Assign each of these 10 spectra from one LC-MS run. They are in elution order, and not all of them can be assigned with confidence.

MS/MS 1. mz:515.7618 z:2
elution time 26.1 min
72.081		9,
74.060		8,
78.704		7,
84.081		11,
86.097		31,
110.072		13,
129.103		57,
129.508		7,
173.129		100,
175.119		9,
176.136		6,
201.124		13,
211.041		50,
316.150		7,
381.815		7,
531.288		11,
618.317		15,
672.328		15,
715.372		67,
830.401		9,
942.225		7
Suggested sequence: ISDENLSPR (confidence 85%)
Peak labels: 86.097 [imm L/I] | 173.129 [a2+] | 175.119 [y1+] | 201.124 [b2+] | 316.150 [b3+] | 715.372 [y6+] | 830.401 [y7+]

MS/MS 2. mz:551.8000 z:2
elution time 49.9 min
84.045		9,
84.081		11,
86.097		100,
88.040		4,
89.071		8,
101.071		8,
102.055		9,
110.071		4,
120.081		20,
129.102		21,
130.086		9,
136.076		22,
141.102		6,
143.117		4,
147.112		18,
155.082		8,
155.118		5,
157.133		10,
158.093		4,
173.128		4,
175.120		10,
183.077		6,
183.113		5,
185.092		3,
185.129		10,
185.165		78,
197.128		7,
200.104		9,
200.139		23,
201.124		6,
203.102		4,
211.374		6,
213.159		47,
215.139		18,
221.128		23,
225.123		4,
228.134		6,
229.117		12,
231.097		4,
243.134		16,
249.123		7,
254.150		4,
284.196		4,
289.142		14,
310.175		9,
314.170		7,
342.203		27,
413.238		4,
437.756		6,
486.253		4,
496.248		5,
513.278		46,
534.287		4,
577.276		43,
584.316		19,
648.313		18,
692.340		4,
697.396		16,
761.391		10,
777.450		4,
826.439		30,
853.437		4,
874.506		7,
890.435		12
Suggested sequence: LVELAPGM[Oxidation]TR (confidence 85%)
Peak labels: 84.045 [imm E-H2O] | 86.097 [imm L/I] | 102.055 [imm E] | 155.082 [int PG] | 157.133 [int LA-CO] | 158.093 [y1-NH3+] | 175.120 [y1+] | 185.129 [int LA] | 185.165 [a2+] | 201.124 [int VE-CO] | 213.159 [b2+] | 215.139 [int EL-CO] | 225.123 [int EL-H2O] | 229.117 [int VE] | 243.134 [int EL] | 289.142 [y5++] | 314.170 [int ELA] | 342.203 [b3+] | 413.238 [int VELA] | 486.253 [y9-H2O++] | 513.278 [y5-CH4SO+] | 577.276 [y5+] | 584.316 [y6-CH4SO+] | 648.313 [y6+] | 697.396 [y7-CH4SO+] | 761.391 [y7+] | 826.439 [y8-CH4SO+] | 890.435 [y8+]

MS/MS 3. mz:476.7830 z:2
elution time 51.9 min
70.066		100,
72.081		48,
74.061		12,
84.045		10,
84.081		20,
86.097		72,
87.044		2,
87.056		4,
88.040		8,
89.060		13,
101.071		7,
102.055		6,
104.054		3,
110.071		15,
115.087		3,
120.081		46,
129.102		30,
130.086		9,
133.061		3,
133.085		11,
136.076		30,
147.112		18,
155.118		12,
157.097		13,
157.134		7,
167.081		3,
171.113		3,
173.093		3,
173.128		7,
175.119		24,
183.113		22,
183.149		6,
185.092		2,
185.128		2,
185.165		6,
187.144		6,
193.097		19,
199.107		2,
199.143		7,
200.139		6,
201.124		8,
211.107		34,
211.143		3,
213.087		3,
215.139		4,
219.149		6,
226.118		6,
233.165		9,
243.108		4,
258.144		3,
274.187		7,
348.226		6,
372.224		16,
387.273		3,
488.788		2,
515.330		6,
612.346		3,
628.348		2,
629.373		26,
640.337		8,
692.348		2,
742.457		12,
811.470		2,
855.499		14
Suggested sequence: [Gln->pyro-Glu]-QVINLLNR (confidence 80%)
Peak labels: 72.081 [imm V] | 84.045 [a1+] | 86.097 [imm L/I] | 87.056 [imm N] | 101.071 [imm Q] | 175.119 [y1+] | 183.113 [a2+] | 193.097 [b2-H2O+] | 211.107 [b2+] | 515.330 [y4+] | 612.346 [y5-NH3+] | 629.373 [y5+] | 742.457 [y6+]

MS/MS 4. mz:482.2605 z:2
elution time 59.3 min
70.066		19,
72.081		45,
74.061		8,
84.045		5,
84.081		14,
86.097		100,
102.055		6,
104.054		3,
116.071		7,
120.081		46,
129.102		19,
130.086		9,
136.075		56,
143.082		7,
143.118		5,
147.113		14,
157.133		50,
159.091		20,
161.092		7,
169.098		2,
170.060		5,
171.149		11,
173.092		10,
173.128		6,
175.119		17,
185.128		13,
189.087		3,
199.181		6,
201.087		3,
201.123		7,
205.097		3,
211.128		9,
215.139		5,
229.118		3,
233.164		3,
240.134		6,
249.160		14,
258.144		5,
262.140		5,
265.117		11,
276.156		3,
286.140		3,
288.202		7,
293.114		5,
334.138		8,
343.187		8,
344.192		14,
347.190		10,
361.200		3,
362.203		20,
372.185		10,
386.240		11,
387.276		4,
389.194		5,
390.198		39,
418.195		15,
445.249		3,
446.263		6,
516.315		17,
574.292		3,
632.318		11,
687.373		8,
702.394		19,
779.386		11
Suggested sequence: ALFGEVAEK (confidence 90%)
Peak labels: 72.081 [imm V] | 84.045 [imm E-H2O] | 84.081 [imm K-NH3] | 86.097 [imm L/I] | 102.055 [imm E] | 120.081 [imm F] | 129.102 [y1-H2O+] | 130.086 [y1-NH3+] | 147.113 [y1+] | 157.133 [a2+] | 173.092 [int AE-CO] | 185.128 [b2+] | 201.087 [int AE] | 201.123 [int EV-CO] | 205.097 [int FG] | 229.118 [int EV] | 258.144 [y2-H2O+] | 276.156 [y2+] | 286.140 [int GEV] | 334.138 [int FGE] | 347.190 [y3+] | 390.198 [y7++] | 446.263 [y4+] | 632.318 [y6+] | 779.386 [y7+]

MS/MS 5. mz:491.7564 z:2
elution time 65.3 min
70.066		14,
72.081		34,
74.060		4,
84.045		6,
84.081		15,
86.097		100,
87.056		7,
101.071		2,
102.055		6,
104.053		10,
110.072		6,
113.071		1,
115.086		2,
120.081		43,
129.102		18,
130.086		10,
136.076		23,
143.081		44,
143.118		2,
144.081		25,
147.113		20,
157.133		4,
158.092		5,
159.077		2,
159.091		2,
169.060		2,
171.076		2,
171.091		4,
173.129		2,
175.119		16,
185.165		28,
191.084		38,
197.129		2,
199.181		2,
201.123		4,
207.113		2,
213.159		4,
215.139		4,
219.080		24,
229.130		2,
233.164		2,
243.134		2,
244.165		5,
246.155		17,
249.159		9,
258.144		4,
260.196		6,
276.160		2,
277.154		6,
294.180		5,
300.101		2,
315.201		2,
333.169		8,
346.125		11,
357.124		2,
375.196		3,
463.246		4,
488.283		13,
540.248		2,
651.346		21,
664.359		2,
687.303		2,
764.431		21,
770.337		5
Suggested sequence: SMLYLEAR (confidence 95%)
Peak labels: 84.045 [imm E-H2O] | 86.097 [imm L/I] | 102.055 [imm E] | 104.053 [imm M] | 136.076 [imm Y] | 158.092 [y1-NH3+] | 175.119 [y1+] | 191.084 [a2+] | 215.139 [int LE-CO] | 219.080 [b2+] | 229.130 [y2-NH3+] | 243.134 [int LE] | 246.155 [y2+] | 249.159 [int LY-CO] | 277.154 [int LY] | 375.196 [y3+] | 488.283 [y4+] | 651.346 [y5+] | 764.431 [y6+]

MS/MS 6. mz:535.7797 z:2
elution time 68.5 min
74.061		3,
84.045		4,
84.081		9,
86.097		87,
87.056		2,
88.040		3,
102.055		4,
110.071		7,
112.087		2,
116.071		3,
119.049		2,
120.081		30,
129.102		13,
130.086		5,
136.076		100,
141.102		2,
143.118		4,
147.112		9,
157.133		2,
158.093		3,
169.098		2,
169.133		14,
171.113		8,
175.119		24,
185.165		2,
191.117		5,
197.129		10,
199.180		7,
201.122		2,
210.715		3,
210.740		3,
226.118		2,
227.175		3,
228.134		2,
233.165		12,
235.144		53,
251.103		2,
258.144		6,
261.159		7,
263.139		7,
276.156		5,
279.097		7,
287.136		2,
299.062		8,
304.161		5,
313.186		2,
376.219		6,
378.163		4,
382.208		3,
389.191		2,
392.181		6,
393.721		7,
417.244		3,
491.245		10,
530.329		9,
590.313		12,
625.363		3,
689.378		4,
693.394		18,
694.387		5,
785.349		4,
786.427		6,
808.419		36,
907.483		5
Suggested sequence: YVDYLIER (confidence 98%)
Peak labels: 84.045 [imm E-H2O] | 86.097 [imm L/I] | 88.040 [imm D] | 102.055 [imm E] | 112.087 [imm R-NH3] | 136.076 [imm Y] | 158.093 [y1-NH3+] | 175.119 [y1+] | 199.180 [int LI-CO] | 227.175 [int LI] | 235.144 [a2+] | 251.103 [int DY-CO] | 263.139 [b2+] | 279.097 [int DY] | 287.136 [y2-NH3+] | 304.161 [y2+] | 378.163 [b3+] | 392.181 [int DYL] | 417.244 [y3+] | 491.245 [int VDYL] | 530.329 [y4+] | 693.394 [y5+] | 694.387 [y5+ iso1] | 808.419 [y6+] | 907.483 [y7+]

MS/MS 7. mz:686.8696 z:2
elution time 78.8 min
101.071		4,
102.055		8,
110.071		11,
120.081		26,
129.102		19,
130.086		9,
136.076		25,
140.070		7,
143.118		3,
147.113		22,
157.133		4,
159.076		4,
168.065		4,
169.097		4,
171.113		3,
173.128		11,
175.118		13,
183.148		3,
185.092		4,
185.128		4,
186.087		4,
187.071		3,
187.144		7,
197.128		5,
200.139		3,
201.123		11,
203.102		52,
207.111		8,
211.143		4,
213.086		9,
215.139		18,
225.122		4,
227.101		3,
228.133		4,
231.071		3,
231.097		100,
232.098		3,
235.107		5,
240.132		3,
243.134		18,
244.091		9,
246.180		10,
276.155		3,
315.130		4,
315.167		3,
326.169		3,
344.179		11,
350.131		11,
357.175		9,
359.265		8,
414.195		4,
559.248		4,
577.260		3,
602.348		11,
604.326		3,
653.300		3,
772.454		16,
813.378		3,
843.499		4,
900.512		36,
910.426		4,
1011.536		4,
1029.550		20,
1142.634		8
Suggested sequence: no peptide assigned

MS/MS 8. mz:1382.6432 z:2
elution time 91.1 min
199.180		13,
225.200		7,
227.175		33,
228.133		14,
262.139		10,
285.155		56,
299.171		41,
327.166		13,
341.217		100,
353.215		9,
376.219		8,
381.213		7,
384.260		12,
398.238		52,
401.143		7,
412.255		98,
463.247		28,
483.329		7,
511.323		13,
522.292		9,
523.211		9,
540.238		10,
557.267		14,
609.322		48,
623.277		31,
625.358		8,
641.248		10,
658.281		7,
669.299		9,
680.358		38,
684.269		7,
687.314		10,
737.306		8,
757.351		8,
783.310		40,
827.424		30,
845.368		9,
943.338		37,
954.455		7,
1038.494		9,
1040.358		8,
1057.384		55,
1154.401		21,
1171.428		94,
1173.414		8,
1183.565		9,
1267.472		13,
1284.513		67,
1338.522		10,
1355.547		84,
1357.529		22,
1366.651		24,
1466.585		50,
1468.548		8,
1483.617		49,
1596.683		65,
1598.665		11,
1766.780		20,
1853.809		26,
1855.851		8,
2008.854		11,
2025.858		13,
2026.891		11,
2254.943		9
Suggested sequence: none found

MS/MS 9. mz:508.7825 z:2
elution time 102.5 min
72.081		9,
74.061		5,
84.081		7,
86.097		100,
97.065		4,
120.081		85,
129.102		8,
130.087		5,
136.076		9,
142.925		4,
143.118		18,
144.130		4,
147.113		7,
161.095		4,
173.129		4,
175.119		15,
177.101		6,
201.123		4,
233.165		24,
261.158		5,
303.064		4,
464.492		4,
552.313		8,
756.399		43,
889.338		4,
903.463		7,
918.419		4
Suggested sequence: no confident match

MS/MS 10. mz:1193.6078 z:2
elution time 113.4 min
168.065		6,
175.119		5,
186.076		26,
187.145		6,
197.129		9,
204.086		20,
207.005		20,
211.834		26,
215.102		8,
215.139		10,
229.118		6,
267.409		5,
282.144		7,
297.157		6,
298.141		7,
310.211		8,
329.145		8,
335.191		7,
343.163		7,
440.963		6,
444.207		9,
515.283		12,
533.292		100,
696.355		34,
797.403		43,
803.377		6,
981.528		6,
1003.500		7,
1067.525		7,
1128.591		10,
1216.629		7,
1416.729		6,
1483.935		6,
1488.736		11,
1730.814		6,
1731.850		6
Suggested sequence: ITLNDVELSASDFAITYPTTSK (confidence 90%)
Peak labels: 187.145 [a2+] | 197.129 [b2-H2O+] | 215.102 [int DV] | 215.139 [b2+] | 229.118 [int VE] | 310.211 [b3-H2O+] | 329.145 [int NDV] | 335.191 [y3+] | 343.163 [int LND] | 444.207 [int TLND] | 515.283 [y5-H2O+] | 533.292 [y5+] | 696.355 [y6+] | 797.403 [y7+] | 981.528 [y9+] | 1128.591 [y10+] | 1488.736 [y14+]

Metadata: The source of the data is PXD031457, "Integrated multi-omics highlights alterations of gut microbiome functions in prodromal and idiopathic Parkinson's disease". Sample details: organism: human gut metagenome; material: feces. Cleaved with trypsin. Instrument used: Q Exactive HF.